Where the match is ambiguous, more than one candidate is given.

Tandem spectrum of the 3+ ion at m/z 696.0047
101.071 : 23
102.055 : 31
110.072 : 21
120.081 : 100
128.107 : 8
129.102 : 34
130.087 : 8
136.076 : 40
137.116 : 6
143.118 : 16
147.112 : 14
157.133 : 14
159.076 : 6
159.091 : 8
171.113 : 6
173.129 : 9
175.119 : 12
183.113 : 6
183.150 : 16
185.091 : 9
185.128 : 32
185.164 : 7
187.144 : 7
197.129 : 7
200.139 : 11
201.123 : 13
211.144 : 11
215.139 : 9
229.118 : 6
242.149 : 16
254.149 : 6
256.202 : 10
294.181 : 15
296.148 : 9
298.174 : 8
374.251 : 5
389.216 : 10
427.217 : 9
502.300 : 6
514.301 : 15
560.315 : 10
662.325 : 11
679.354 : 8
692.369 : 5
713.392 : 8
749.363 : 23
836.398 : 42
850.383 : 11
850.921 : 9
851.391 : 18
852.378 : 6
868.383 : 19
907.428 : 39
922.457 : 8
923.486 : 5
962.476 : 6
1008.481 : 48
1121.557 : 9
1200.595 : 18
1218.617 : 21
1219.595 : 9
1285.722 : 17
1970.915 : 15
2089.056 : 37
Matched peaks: 185.13: y1 | 242.15: y2 | 389.22: y3 | 502.30: y4 | 662.33: y5 | 749.36: y6 | 836.40: y7 | 907.43: y8 | 1008.48: y9 | 1121.56: y10 | 1218.62: y11 | 868.38: b8 | 1200.60: y11-H2O | 850.38: b8-H2O | 143.12: int. GI-CO | 159.08: int. GT | 171.11: int. GI | 183.15: int. PL-CO | 187.14: int. LT-CO | 197.13: int. LT-H2O | 211.14: int. PL | 215.14: int. LT | 120.08: F immonium | 136.08: Y immonium
Possible identities:
  NGTDGIYFPLTASSC[+57.0215]LFGR[+10.0083], 0.99
Calculated monoisotopic mass: 2084.9865 Da; Precursor mass error: +2.8 ppm; Bond coverage: 11 of 18; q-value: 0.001; Protein: Marker of proliferation Ki-67 (MKI67, A0A8V0XI12); Protein's organism: Gallus gallus; Measured neutral mass: 2084.992 Da; Residues the ladder does not order: N1-F8

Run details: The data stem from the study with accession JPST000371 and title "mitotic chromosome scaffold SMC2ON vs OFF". The biological material was derived from Gallus gallus. Conditions of this sample: material: mitotic chromosome scaffold; silac mix: SMC2 on versus SMC2 off. For digestion, trypsin was used. Data acquired on LTQ Orbitrap Velos.